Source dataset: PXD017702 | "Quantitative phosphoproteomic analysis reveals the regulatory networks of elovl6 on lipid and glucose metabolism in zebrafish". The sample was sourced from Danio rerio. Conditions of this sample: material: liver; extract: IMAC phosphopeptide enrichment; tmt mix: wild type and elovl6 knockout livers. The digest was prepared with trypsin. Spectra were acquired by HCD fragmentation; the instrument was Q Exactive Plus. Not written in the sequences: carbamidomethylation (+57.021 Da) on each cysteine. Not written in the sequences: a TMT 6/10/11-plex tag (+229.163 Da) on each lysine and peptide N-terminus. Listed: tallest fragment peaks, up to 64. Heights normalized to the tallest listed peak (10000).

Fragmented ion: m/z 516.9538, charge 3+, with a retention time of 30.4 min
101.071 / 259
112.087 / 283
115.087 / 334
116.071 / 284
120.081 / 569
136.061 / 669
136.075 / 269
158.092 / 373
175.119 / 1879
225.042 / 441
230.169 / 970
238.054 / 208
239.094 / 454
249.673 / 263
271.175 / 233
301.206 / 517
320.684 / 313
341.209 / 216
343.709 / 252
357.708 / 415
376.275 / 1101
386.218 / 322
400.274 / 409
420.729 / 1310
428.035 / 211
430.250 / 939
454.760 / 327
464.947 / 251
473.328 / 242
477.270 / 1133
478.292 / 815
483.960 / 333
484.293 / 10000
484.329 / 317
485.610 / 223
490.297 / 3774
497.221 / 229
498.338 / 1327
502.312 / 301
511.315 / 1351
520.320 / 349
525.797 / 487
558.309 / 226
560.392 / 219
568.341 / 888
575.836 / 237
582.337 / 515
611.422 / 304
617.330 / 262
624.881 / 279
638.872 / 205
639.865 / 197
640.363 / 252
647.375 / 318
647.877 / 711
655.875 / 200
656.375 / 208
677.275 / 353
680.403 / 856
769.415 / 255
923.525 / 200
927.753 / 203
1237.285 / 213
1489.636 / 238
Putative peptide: AEQRGS(+79.97)LPILR, probability 99%
Modified residues: phosphorylation on S6
Elemental formula: C61[13C]4H115N19[15N]O21P
Calculated monoisotopic mass: 1547.8388 Da
Precursor mass error: +0.5 ppm
Share of listed intensity explained: 55%
Bonds covered: 8 of 10
Protein match: Solute carrier family 12 member 7 isoform X1 (slc12a7b, A0A8M2BA14)
Order taken from the database: P8-L10
What each peak is: y1 = 175.119; y4 = 498.338; y4 2+ = 249.673; y5 = 611.422; b1 = 301.206; b2 = 430.250; b3 = 558.309; b4 2+ = 357.708; b5 2+ = 386.218; y1-NH3 = 158.092; y2-NH3 = 271.175; y9-H3PO4 2+ = 511.315; y10-H3PO4 2+ = 575.836; b6-H3PO4 2+ = 420.729; b7-H3PO4 2+ = 477.270; b8-H3PO4 2+ = 525.797; b9-H3PO4 2+ = 582.337; precursor-H3PO4 3+ = 484.293; imm. Q = 101.071; imm. R-NH3 = 112.087; tag ion = 230.169